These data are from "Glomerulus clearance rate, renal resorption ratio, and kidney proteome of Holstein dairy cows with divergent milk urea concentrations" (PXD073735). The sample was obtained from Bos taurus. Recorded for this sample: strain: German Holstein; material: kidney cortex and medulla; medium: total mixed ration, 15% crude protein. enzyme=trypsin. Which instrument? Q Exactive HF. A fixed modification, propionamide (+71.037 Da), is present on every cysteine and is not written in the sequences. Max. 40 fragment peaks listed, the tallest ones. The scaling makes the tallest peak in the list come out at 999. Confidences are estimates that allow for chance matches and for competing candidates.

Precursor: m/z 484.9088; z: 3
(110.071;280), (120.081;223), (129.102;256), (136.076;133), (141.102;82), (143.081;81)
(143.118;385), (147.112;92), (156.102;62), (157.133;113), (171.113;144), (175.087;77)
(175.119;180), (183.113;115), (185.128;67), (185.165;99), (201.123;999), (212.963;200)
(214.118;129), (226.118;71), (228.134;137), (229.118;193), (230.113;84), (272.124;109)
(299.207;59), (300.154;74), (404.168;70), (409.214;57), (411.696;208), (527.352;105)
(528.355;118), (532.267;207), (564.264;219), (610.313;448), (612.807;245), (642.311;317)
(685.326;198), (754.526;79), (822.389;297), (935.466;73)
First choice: DITSTIHFEAYR
Probability correct: 99%
Formula: C65H97N17O21 | Calculated monoisotopic mass: 1451.7045 Da | Precursor error: +0.1 ppm | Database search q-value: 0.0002 | From protein: Septin 9 (SEPTIN9, A0A3Q1MB56) | Protein positions: 549-560 | Organism: Bos taurus | Precursor neutral mass: 1451.705 Da
Explained peaks:
m/z 201.123: a2
m/z 822.389: y6
m/z 110.071: Imm-H
m/z 612.807: y10(2+)
m/z 120.081: Imm-F
m/z 411.696: y6(2+)
m/z 685.326: y5
m/z 229.118: b2
m/z 175.119: y1
m/z 136.076: Imm-Y
m/z 935.466: y7
m/z 409.214: y3